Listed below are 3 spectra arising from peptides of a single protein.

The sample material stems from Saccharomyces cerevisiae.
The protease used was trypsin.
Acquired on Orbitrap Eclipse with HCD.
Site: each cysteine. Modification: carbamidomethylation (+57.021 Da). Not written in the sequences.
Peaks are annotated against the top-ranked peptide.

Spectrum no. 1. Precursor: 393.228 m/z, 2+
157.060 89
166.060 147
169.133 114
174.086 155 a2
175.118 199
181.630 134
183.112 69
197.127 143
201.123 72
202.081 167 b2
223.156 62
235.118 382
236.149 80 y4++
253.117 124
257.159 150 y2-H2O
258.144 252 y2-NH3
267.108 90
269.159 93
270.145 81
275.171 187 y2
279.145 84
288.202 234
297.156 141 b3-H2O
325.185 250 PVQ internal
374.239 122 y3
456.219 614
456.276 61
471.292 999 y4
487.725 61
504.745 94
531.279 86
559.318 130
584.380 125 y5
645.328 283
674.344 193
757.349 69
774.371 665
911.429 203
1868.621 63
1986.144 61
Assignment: NSIPVQK [very likely, 95%]

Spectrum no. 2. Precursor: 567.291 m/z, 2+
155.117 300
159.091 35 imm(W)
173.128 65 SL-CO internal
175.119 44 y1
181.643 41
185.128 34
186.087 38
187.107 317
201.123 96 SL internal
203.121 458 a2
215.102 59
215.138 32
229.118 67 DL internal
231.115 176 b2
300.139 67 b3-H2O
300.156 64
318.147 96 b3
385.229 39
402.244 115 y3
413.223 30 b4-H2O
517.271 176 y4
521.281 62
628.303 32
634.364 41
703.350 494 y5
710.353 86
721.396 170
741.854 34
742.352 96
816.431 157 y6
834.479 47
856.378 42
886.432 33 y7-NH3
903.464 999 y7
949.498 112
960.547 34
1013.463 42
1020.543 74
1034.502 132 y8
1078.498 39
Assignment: VMSLWDLNR [near certain, 99%]

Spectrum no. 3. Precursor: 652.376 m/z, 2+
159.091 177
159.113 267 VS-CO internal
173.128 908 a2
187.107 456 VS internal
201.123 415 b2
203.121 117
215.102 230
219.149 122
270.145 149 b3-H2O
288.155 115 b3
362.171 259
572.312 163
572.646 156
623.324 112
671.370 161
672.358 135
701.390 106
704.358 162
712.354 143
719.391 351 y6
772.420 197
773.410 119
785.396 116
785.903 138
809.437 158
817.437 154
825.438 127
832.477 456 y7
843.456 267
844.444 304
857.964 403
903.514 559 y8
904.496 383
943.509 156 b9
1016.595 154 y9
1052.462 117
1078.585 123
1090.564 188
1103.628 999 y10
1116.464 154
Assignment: TVSLALTEQLTK [near certain, 99%]
Probable second peptide in the scan: DVFVATPINAEK (2+, m/z 652.35): b2 215.102, b3 362.171, y6 671.370, y7 772.420, b8 843.456

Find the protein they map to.
Regulator of V-ATPase in vacuolar membrane protein 1 (RAV1, P47104).

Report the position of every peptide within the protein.
VMSLWDLNR (622-630), TVSLALTEQLTK (835-846), NSIPVQK (1201-1207).

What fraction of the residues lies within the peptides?
In residues: 28 of 1357, or 2%.